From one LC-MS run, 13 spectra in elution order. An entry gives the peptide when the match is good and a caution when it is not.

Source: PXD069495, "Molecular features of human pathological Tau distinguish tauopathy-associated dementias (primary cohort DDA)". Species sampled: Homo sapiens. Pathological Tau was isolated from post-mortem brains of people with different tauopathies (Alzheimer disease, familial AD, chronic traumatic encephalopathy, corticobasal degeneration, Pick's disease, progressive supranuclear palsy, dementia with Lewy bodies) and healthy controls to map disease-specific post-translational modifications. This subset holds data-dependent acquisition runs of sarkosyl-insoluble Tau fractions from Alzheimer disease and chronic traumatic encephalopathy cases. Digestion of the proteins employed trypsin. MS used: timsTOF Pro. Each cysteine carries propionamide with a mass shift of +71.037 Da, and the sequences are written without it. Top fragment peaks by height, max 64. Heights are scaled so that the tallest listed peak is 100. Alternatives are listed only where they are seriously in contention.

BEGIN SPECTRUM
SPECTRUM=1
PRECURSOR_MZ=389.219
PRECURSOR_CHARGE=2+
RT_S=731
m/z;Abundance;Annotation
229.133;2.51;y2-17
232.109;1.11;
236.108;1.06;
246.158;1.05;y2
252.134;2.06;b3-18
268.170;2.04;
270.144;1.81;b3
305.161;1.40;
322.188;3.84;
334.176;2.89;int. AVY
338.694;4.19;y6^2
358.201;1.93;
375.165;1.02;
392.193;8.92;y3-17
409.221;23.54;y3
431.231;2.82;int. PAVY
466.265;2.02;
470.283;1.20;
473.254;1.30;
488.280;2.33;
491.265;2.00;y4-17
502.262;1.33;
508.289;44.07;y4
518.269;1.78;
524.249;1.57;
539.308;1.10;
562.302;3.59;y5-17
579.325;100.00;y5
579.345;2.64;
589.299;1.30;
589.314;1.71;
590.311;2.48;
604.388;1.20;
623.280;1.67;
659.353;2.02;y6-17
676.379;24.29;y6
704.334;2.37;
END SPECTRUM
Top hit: TPAVYAR, 99%
Explained intensity: 85% | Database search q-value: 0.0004 | Termini: one end was not made by the enzyme

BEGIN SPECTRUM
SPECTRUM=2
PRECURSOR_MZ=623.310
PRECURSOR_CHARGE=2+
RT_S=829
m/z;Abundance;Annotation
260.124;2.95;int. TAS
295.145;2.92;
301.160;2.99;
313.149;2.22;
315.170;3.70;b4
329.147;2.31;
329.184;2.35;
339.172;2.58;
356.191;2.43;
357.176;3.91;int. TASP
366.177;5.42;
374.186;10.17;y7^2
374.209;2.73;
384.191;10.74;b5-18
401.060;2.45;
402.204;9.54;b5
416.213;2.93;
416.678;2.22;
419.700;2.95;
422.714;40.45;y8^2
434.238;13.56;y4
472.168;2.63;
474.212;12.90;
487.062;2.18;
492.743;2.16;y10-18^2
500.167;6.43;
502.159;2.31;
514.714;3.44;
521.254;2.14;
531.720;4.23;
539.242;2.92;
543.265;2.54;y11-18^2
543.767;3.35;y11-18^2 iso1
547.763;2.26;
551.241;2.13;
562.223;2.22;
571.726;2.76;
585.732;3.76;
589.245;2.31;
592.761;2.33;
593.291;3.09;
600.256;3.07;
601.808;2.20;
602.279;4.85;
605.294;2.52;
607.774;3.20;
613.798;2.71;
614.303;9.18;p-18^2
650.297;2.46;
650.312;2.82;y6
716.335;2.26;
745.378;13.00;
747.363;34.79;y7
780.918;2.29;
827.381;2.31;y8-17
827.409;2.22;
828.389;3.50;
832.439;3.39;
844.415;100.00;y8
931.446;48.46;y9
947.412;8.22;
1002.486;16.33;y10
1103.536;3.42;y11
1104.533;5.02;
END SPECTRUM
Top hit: AATASPPTDGTTR, 99%
Explained intensity: 67% | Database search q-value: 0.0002 | Termini: one end was not made by the enzyme

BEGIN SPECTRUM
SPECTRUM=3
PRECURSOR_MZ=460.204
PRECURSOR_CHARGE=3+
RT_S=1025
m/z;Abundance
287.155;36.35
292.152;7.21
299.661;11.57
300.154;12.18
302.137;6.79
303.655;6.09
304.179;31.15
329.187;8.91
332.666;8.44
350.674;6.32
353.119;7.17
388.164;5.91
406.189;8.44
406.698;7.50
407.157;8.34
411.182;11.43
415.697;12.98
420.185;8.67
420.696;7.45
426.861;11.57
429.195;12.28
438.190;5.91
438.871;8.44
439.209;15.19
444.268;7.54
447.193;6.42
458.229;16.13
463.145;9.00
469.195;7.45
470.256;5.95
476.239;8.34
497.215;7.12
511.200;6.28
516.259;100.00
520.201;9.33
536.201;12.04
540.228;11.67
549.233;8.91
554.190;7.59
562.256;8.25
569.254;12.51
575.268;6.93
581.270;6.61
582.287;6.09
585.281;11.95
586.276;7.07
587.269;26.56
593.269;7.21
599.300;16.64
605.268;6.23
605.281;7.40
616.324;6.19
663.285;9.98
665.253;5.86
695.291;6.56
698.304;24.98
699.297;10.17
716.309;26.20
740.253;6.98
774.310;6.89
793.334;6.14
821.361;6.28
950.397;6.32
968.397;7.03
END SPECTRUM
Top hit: no confident match

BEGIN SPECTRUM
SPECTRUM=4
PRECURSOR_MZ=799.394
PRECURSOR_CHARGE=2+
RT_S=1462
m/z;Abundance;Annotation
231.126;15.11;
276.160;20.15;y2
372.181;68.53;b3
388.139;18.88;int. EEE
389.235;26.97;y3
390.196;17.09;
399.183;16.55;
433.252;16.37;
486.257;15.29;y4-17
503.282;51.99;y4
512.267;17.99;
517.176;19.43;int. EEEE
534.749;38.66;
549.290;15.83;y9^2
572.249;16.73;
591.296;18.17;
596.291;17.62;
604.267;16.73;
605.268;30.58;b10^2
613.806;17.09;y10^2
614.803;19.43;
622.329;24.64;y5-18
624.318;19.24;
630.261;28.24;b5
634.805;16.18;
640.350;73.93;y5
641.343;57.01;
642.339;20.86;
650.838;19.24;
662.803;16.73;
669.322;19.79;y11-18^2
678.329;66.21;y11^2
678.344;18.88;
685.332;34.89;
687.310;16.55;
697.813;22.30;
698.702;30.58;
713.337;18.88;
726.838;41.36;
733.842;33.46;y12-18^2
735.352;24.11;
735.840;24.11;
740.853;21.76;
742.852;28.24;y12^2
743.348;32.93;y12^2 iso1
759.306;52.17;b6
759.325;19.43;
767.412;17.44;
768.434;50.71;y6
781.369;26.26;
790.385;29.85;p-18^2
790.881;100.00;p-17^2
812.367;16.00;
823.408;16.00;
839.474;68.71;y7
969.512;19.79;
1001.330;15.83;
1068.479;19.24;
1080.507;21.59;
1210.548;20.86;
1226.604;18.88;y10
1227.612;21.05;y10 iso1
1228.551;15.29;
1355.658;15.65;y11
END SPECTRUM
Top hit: LEEEEEAKHNLEK, 99%
Explained intensity: 54% | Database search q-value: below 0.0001 | Termini: one end was not made by the enzyme

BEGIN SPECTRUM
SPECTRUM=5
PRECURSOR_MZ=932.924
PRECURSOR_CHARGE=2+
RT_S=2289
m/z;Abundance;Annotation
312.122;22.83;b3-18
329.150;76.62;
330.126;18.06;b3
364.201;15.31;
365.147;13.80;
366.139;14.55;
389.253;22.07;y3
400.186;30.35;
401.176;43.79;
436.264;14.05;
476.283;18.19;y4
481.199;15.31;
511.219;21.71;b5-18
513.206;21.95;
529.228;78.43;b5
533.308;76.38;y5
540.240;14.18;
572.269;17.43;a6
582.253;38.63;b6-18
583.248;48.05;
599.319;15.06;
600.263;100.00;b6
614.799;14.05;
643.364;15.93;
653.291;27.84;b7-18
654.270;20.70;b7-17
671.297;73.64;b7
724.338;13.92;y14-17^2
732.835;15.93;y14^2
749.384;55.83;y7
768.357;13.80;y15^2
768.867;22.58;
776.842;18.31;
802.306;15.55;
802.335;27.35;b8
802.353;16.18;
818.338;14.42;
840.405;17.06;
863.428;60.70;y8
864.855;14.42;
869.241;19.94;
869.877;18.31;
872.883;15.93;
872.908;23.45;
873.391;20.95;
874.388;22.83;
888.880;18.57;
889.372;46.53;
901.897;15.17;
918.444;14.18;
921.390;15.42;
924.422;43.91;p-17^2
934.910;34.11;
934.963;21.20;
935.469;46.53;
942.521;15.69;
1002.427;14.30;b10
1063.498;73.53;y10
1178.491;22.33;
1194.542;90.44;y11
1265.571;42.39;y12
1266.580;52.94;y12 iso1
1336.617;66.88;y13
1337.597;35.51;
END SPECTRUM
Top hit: EAEAQAAMEANSEGSLTR, 99%
Explained intensity: 56% | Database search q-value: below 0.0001

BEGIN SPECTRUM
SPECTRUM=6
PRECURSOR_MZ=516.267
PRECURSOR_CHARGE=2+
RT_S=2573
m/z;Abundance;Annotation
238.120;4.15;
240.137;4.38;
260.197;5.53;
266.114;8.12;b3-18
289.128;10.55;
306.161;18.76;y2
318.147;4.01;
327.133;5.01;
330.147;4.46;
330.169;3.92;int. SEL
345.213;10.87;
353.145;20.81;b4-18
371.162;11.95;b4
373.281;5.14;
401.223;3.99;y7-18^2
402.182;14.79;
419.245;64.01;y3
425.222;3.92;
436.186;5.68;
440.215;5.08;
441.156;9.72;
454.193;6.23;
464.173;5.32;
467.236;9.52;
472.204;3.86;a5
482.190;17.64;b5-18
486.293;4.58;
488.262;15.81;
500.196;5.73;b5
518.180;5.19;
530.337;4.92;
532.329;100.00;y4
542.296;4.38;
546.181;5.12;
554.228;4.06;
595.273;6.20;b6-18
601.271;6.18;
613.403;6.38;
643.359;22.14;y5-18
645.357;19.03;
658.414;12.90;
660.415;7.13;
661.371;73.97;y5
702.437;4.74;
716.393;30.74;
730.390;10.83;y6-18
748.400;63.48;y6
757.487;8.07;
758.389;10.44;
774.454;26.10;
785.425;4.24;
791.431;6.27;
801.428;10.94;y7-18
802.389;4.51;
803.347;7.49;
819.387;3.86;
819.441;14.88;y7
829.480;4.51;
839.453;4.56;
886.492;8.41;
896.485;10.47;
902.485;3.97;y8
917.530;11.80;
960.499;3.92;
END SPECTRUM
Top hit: ET(-h2o)ASELLMR, 70%; or E(-h2o)TASELLMR, 15%
The fragments leave the site open.

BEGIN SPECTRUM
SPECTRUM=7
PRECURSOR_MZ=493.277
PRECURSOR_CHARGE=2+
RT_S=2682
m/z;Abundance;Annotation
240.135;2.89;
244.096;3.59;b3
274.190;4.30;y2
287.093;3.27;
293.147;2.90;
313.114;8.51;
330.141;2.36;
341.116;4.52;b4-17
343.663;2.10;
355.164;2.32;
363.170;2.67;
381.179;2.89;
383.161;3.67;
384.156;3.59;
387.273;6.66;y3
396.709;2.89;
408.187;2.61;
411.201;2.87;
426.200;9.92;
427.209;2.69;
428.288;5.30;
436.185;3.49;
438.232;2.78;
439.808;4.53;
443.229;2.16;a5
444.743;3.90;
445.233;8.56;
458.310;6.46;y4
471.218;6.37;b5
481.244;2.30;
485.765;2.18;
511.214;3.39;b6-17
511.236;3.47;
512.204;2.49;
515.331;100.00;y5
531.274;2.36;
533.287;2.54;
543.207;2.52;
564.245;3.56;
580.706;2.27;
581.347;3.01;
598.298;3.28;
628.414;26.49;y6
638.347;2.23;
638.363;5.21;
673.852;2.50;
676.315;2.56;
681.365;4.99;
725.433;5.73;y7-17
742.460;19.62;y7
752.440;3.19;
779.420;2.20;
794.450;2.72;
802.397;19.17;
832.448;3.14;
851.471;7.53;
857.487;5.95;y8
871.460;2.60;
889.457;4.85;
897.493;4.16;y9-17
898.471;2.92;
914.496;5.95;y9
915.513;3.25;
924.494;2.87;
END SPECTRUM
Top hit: AGDNLGALVR, 99%
Explained intensity: 52% | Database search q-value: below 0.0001 | Termini: one end was not made by the enzyme

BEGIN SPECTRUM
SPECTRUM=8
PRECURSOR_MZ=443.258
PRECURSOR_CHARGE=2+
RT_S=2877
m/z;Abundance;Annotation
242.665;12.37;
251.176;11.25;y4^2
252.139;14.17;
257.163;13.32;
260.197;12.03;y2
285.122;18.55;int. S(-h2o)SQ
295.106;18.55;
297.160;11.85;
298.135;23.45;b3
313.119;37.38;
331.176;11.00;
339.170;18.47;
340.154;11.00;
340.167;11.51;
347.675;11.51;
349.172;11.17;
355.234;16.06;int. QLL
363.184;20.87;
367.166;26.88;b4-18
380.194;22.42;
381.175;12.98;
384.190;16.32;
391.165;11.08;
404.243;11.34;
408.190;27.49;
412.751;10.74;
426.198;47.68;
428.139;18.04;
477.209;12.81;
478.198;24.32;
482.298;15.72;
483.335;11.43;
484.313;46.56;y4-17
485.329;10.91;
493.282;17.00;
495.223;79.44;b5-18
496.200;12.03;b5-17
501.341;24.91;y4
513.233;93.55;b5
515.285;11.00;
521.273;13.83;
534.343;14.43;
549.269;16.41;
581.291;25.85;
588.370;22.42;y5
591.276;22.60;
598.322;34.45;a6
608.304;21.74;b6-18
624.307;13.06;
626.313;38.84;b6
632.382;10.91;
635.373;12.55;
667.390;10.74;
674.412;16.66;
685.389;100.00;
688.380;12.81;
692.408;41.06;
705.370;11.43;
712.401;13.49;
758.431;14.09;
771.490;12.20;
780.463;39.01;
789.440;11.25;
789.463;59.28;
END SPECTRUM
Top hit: DLS(-h2o)SQLLK, 45%; or D(-h2o)LSSQLLK, 40%
The fragments leave the site open.

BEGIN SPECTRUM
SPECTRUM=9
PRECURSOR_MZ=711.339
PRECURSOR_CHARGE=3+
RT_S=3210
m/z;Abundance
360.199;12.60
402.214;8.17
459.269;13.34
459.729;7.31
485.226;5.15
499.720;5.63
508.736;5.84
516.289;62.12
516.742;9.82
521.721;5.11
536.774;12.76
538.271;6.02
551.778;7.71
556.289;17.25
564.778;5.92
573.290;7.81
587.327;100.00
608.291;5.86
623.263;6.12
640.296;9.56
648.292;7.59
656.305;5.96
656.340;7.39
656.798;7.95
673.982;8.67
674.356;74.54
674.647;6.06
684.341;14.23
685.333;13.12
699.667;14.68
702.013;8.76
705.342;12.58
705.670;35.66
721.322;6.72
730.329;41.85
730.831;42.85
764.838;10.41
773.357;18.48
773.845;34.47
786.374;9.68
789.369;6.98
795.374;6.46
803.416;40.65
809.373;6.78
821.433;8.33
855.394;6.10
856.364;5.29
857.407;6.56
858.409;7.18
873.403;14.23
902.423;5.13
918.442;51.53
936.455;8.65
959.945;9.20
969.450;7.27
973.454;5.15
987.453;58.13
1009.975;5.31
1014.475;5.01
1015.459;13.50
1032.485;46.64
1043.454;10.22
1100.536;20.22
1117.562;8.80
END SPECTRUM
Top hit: not identified

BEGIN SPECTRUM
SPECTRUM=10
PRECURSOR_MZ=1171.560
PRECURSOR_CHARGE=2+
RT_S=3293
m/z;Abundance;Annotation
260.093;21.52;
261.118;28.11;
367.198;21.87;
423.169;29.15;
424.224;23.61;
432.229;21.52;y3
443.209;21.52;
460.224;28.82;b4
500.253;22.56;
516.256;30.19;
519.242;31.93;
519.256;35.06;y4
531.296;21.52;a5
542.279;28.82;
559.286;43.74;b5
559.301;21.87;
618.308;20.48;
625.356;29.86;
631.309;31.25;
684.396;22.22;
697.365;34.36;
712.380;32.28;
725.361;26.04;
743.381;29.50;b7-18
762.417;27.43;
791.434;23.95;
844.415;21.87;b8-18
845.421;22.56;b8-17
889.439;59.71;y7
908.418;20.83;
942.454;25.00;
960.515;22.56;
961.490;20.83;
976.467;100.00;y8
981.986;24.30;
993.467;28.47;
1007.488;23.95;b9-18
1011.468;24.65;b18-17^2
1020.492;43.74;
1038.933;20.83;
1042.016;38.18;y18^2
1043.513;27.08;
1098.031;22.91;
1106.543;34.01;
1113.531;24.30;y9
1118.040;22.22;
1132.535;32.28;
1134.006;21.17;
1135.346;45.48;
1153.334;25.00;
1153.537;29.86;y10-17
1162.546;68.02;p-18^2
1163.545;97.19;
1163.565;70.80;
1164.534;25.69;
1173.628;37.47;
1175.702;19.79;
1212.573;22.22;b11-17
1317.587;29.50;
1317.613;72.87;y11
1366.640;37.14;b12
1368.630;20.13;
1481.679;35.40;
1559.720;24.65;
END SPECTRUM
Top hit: MQVTVTTTYFGHSEQISQER, 90%
Explained intensity: 35% | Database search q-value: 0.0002 | Termini: one end was not made by the enzyme

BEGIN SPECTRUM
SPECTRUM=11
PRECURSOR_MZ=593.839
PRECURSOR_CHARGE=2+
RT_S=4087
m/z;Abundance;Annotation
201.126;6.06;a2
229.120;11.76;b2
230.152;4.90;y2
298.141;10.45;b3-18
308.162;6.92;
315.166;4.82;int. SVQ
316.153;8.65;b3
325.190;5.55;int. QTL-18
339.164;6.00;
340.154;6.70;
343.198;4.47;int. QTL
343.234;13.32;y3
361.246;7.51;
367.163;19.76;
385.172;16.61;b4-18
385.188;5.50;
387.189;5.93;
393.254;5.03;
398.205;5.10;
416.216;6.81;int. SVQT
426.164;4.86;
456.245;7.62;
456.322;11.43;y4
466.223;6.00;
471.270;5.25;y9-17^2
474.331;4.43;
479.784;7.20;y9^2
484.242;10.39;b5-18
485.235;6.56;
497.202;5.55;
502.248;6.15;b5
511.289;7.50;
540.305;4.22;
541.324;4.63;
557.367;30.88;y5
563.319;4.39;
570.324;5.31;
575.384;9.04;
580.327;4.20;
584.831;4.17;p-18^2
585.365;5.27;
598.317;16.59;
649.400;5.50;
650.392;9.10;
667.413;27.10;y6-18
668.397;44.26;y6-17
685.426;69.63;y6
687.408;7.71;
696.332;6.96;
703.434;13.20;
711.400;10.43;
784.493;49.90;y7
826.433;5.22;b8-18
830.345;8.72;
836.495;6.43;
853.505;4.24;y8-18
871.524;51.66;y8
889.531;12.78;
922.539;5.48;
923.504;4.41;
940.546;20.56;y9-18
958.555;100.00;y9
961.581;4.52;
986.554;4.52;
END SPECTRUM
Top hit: DLSSVQTLLT(-h2o)K, 45%; or DLSSVQT(-h2o)LLTK, 45%
The fragments leave the site open.

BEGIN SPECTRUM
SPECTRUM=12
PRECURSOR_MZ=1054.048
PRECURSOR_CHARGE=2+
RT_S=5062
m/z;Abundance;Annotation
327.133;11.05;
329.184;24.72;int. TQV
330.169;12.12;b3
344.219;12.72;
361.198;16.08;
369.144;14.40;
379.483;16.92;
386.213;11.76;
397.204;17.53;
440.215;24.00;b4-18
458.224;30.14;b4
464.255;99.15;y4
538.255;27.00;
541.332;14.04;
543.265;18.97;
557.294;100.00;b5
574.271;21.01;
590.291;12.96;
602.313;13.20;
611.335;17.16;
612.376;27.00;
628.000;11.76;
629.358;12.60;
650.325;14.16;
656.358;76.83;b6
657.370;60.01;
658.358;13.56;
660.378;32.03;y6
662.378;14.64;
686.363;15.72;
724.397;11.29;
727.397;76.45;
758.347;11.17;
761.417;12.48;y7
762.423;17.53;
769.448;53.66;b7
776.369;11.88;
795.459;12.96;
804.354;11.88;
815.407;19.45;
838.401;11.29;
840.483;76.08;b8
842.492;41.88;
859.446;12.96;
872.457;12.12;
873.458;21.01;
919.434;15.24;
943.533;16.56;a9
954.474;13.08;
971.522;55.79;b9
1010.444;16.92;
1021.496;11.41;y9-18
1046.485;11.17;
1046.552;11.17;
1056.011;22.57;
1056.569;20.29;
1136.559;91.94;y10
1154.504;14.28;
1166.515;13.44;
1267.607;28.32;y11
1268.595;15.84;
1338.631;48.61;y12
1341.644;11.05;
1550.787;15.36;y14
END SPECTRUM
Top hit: LDTQVVLAMPYDTPVPGYK, 99%
Explained intensity: 49% | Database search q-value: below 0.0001 | Termini: one end was not made by the enzyme

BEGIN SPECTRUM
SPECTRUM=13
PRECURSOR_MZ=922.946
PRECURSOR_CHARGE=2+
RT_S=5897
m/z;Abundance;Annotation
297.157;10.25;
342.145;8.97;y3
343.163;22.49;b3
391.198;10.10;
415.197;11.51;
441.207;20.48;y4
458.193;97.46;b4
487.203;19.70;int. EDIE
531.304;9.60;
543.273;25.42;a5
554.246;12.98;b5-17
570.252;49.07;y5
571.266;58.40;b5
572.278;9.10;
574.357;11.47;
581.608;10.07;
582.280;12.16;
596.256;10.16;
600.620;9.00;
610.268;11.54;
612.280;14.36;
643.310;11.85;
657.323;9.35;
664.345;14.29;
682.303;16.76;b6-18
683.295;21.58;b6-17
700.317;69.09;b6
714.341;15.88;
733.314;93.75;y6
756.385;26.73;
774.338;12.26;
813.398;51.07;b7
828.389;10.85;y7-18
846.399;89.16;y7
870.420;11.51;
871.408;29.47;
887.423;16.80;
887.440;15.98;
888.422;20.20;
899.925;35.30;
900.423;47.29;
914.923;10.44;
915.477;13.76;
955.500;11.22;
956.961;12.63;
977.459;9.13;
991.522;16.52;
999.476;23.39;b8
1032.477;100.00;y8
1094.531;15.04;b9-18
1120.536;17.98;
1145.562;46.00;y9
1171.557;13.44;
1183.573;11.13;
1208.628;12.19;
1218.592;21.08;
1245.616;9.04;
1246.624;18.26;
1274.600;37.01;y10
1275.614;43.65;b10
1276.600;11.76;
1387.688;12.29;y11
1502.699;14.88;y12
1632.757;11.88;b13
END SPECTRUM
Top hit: NVEDIELWLYEVEGH, 99%
Explained intensity: 62% | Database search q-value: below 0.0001 | Termini: one end was not made by the enzyme